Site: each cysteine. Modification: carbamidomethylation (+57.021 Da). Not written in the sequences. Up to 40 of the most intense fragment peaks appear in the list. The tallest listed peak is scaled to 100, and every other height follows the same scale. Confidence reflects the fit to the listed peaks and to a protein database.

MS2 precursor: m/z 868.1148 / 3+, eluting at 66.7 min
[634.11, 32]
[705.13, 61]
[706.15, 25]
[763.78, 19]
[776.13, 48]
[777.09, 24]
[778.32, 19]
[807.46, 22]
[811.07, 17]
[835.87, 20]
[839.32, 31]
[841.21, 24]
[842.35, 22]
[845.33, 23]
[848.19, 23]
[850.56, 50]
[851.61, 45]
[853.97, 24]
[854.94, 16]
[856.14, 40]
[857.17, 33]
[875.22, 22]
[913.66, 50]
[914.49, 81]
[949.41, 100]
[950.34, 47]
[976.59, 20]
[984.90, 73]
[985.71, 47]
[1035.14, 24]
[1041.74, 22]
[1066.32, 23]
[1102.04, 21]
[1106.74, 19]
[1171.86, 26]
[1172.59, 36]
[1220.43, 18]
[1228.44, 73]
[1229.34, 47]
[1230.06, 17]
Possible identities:
* VVPNAGHSANEPGIAAELVAANEMLK - probable
PTMs: none | Elemental formula: C112H184N32O37S | Theoretical neutral mass: 2601.3221 Da | Mass error: +0.2 ppm | Explained intensity: 43% | Bond coverage: 9 of 25 | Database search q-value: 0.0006 | Observed mass: 2601.323 Da
Interpreted peaks:
[634.11, 32] <y5>
[705.13, 61] <y6>
[706.15, 25] <y6 iso1>
[763.78, 19] <y15++>
[776.13, 48] <y7>
[777.09, 24] <y7 iso1>
[778.32, 19] <?>
[807.46, 22] <?>
[811.07, 17] <?>
[835.87, 20] <?>
[839.32, 31] <?>
[841.21, 24] <?>
[842.35, 22] <?>
[845.33, 23] <?>
[848.19, 23] <?>
[850.56, 50] <?>
[851.61, 45] <?>
[853.97, 24] <?>
[854.94, 16] <?>
[856.14, 40] <?>
[857.17, 33] <?>
[875.22, 22] <y8>
[913.66, 50] <b19++>
[914.49, 81] <?>
[949.41, 100] <b20++>
[950.34, 47] <?>
[976.59, 20] <?>
[984.90, 73] <b21++>
[985.71, 47] <?>
[1035.14, 24] <?>
[1041.74, 22] <b22++>
[1066.32, 23] <?>
[1102.04, 21] <?>
[1106.74, 19] <b23++>
[1171.86, 26] <b24++>
[1172.59, 36] <?>
[1220.43, 18] <?>
[1228.44, 73] <b25++>
[1229.34, 47] <?>
[1230.06, 17] <?>

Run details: Cleaved with trypsin. Fragmented by CID. Fragments were measured at unit resolution, so match them within 0.5 m/z.